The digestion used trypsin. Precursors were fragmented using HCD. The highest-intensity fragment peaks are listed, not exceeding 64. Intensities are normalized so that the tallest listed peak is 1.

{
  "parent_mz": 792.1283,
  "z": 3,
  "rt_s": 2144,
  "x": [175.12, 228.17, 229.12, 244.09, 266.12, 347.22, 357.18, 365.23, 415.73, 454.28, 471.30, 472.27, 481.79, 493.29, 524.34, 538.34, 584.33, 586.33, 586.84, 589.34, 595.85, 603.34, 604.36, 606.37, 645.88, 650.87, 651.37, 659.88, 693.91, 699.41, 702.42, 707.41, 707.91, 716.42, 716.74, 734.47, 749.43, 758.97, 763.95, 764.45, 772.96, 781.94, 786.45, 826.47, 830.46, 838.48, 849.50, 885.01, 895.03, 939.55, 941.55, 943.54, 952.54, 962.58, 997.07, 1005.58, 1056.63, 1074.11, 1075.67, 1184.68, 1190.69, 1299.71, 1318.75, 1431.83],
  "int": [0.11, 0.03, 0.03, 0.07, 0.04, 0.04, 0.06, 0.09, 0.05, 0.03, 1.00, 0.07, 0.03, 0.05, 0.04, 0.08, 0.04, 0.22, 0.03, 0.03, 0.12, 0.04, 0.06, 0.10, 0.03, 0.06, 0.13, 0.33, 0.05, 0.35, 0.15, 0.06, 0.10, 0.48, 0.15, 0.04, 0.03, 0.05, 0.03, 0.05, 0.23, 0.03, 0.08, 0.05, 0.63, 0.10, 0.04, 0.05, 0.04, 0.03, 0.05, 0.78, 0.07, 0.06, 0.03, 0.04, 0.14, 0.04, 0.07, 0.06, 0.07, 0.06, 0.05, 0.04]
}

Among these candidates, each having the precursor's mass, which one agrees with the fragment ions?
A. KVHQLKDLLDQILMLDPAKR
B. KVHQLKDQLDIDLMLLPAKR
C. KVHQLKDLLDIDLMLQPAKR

A fits best. Matches among the b and y ions: 35 for A, 18 for B and 21 for C.

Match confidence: confident, 99%
Peak assignments:
ion	m/z
y1 +R	175.12
y4 +PAK	471.30
y5 +D	586.33
y6 +L	699.41
y7 +M	830.46
y7^2+	415.73
y8 +L	943.54
y8^2+	472.27
y9 +I	1056.63
y10 +Q	1184.68
y11 +D	1299.71
y15^2+	885.01
y16^2+ +L	941.55
y17^2+ +Q	1005.58
y18^2+ +H	1074.11
y19^3+ +V	749.43
b2 +KV	228.17
b3 +H	365.23
b4 +Q	493.29
b5 +L	606.37
b6 +K	734.47
b7 +D	849.50
b8 +L	962.58
b8^2+	481.79
b9 +L	1075.67
b9^2+	538.34
b10 +D	1190.69
b10^2+	595.85
b11 +Q	1318.75
b11^2+	659.88
b12 +I	1431.83
b12^2+	716.42
b13^2+ +L	772.96
b14^2+ +M	838.48
b15^2+ +L	895.03
b16^2+ +D	952.54
y4-NH3	454.28
y10-NH3^2+	584.33
y17-NH3^2+	997.07
b3-H2O	347.22
b5-NH3	589.34
b10-H2O^2+	586.84
b11-H2O^2+	650.87
b11-NH3^2+	651.37
b12-H2O^2+	707.41
b12-NH3^2+	707.91
b13-H2O^2+	763.95
b13-NH3^2+	764.45
prec-NH3^3+	786.45
internal DL	229.12
internal DQ	244.09
internal HQ	266.12
internal LDQ	357.18